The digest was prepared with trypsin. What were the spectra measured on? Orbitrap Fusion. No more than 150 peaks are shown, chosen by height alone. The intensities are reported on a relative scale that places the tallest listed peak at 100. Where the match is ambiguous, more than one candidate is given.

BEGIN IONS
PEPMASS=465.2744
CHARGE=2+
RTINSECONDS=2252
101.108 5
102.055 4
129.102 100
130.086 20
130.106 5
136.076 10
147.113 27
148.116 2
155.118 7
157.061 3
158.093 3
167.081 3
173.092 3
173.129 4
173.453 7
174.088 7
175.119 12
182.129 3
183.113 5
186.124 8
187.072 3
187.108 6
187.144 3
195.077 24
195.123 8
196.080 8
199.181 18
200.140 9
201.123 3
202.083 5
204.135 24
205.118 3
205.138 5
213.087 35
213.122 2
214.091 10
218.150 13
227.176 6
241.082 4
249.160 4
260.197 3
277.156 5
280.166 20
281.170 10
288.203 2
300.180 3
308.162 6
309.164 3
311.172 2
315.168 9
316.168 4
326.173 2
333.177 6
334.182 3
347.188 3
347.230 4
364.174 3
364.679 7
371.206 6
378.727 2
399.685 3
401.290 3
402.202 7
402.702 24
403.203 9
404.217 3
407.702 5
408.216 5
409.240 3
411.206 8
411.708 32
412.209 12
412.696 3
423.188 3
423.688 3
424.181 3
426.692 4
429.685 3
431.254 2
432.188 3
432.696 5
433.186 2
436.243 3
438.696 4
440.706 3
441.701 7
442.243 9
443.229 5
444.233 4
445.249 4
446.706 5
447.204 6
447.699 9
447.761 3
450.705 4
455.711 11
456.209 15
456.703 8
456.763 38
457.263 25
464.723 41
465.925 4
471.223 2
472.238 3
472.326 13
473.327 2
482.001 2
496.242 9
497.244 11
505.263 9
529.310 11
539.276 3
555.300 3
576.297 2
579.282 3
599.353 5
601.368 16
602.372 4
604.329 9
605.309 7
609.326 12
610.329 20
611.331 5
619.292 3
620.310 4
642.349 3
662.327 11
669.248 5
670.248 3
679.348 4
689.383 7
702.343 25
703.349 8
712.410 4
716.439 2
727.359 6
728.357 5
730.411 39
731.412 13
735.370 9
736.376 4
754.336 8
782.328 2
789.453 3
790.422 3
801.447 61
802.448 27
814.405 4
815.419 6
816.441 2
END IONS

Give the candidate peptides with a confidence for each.
KAEEALIR [near certain]

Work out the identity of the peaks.
101.108 [a1] | 102.055 [immonium E] | 158.093 [y1-NH3] | 175.119 [y1] | 182.129 [b2-H2O] | 183.113 [b2-NH3] | 200.140 [b2] | 288.203 [y2] | 311.172 [b3-H2O] | 401.290 [y3] | 456.763 [p-NH3++] | 457.263 [p-NH3++ iso1] | 472.326 [y4] | 473.327 [y4 iso1] | 601.368 [y5] | 602.372 [y5 iso1] | 642.349 [b6] | 730.411 [y6] | 731.412 [y6 iso1] | 801.447 [y7] | 802.448 [y7 iso1]

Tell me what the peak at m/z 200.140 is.
The peak at m/z 200.140 comes from b2, that is, the first 2 residues (KA), charge 1+.

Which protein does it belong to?
Nitrogenase component 1 (WMQ36_14445, A0ABV1D6Y9, Enterocloster hominis), residues 308 to 315.

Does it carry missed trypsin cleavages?
Cleavage did not occur after K1; the total is 1.